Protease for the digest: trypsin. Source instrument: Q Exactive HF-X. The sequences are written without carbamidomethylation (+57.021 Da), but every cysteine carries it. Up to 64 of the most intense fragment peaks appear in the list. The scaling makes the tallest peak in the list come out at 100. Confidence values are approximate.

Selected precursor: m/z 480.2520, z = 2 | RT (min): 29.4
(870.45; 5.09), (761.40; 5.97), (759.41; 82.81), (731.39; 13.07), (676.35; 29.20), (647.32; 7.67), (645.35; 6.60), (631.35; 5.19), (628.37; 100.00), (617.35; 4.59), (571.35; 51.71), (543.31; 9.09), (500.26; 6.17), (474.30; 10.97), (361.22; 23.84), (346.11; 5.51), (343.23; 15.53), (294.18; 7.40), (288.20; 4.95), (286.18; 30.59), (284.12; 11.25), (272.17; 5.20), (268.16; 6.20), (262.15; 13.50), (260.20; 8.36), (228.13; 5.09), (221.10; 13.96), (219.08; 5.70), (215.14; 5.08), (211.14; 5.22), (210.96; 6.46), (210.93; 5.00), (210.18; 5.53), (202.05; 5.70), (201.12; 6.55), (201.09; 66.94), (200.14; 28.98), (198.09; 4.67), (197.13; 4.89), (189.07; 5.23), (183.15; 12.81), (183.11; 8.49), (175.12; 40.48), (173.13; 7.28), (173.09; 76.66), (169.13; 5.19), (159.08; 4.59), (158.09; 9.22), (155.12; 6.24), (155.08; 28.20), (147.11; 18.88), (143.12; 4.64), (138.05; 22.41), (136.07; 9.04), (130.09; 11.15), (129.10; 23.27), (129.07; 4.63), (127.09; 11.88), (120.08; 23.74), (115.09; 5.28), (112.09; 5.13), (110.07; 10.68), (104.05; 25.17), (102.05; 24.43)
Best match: AEMGPIVSR
Match confidence: 99%
Runners-up: none
Elemental formula: C40H70N12O13S; Theoretical neutral mass: 958.4906 Da; Precursor mass error: -1.2 ppm; Bond coverage: 7 of 8; Measured neutral mass: 958.489 Da
Annotation: 102.05 E immonium, 104.05 M immonium, 112.09 R-NH3 immonium, 127.09 internal GP-CO, 155.08 internal GP, 158.09 y1-NH3, 173.09 a2, 175.12 y1, 183.15 internal PI-CO, 189.07 internal MG, 201.09 b2, 211.14 internal PI, 262.15 y2, 268.16 internal GPI, 286.18 y5²⁺, 361.22 y3, 474.30 y4, 571.35 y5, 628.37 y6, 759.41 y7, 870.45 y8-H2O